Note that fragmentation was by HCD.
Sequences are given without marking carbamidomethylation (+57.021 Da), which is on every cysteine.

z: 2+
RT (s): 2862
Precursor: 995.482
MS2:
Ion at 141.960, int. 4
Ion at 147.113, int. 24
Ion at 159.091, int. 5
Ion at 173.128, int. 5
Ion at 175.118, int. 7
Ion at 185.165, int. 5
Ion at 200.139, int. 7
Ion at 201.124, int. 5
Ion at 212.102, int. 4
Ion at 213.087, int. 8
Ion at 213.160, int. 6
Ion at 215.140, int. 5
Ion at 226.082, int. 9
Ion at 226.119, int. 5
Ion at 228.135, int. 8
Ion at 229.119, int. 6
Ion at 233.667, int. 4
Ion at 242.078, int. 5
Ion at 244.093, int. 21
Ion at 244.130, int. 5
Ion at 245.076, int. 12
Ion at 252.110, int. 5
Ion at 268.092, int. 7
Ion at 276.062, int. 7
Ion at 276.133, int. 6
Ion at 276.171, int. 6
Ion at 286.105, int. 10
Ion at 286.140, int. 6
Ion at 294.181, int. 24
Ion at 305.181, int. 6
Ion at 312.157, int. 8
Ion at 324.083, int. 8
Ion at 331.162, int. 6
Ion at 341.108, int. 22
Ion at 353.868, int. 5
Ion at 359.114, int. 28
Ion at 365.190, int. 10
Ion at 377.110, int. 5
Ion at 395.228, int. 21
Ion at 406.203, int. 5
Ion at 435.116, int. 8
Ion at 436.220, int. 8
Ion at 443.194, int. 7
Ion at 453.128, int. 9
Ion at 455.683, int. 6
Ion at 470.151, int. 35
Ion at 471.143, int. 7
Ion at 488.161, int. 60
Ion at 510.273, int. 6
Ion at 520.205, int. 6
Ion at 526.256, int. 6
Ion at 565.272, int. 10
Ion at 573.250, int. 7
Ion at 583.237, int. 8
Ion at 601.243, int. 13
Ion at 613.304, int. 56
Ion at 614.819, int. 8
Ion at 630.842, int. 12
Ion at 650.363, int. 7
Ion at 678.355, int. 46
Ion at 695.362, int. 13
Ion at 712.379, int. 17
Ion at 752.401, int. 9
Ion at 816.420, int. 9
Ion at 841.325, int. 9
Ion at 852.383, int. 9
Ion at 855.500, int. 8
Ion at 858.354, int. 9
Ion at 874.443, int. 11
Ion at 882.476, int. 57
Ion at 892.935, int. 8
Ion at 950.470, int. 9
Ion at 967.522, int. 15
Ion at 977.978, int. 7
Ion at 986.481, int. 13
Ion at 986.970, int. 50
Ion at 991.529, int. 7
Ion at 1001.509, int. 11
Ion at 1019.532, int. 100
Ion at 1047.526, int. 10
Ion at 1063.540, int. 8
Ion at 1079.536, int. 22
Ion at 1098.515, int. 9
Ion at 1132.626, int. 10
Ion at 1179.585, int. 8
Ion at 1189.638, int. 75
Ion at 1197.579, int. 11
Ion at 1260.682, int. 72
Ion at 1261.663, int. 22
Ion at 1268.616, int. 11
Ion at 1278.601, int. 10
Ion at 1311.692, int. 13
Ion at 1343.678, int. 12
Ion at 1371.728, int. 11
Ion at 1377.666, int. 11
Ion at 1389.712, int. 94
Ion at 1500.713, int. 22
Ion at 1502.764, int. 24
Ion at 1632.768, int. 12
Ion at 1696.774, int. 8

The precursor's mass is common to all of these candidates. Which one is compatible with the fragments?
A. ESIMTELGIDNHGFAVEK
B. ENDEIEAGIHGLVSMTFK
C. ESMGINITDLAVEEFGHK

(B)
Matches among the b and y ions: 2 for A, 23 for B and 1 for C.

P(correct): 99%
Explained peaks:
m/z 147.113: y1 +K
m/z 294.181: y2 +F
m/z 395.228: y3 +T
m/z 613.304: y5 +SM
m/z 712.379: y6 +V
m/z 882.476: y8 +GL
m/z 1019.532: y9 +H
m/z 510.273: y9^2
m/z 1132.626: y10 +I
m/z 1189.638: y11 +G
m/z 1260.682: y12 +A
m/z 630.842: y12^2
m/z 1389.712: y13 +E
m/z 695.362: y13^2
m/z 816.420: y15^2 +EI
m/z 244.093: b2 +EN
m/z 359.114: b3 +D
m/z 488.161: b4 +E
m/z 601.243: b5 +I
m/z 858.354: b8 +EAG
m/z 1278.601: b12
m/z 1377.666: b13 +V
m/z 1696.774: b16 +SMT
m/z 276.171: y2-18
m/z 1001.509: y9-18
m/z 1371.728: y13-18
m/z 226.082: b2-18
m/z 341.108: b3-18
m/z 470.151: b4-18
m/z 471.143: b4-17
m/z 583.237: b5-18
m/z 841.325: b8-17
m/z 573.250: a5
m/z 986.481: prec-18^2
m/z 986.970: prec-17^2
m/z 185.165: internal LV-28
m/z 213.160: internal LV
m/z 245.076: internal DE
m/z 365.190: internal GIHG